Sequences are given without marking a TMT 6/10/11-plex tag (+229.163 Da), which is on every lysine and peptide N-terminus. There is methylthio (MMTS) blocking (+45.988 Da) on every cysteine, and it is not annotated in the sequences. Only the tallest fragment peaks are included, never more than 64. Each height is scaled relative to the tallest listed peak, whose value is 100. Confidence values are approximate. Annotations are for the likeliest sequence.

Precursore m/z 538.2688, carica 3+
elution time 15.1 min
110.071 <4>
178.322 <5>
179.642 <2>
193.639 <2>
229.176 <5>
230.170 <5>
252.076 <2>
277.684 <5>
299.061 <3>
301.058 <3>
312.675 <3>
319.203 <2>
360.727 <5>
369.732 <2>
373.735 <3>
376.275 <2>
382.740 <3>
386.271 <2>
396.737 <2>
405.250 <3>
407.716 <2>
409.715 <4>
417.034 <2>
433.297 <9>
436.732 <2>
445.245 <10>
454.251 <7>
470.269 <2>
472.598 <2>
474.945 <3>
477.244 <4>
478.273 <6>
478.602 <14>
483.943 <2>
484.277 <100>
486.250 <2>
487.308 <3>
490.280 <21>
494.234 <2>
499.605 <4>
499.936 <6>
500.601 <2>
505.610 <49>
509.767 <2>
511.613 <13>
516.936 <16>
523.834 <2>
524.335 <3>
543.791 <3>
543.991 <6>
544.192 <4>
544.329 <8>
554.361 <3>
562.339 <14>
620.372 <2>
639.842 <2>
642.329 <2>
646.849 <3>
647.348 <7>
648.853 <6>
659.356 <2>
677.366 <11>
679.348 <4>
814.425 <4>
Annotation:
mz,ion
376.275,y1 +K
433.297,y2 +G
562.339,y3 +E
677.366,y4 +D
814.425,y5 +H
407.716,y5^2+
386.271,b1 +R
193.639,b1^2+
544.329,y3-H2O
659.356,y4-H2O
554.361,b3-H3PO4
277.684,b3-H3PO4^2+
477.244,b6-H3PO4^2+
505.610,parent-H3PO4^3+
516.936,parent-CH4SO^3+
110.071,Imm-H
230.170,cleaved tag
Ranked matches: {"RVS(ph)M(ox)HDEGK": 0.99}
Modifications: phosphorylation on S3 and oxidation on M4
Intensity explained: 33%
Bonds covered: 6 of 8
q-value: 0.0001
Protein: Titin (Ttn, A2ASS6)
Residues: 13762-13770
Species: Mus musculus
Observed mass: 1611.785 Da
Residues whose order the peaks leave open: V2-M4

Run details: Taxon: Mus musculus. Recorded for this sample: strain: C57BL/6J; material: quadriceps muscle; extract: TiO2 phosphopeptide enrichment (acetyl-lysine flow-through); sex: male; mixed groups: young, aged, aged + Corylin, pooled reference. Enzymatic digestion was performed using trypsin. The measurements were made on Orbitrap Fusion Lumos.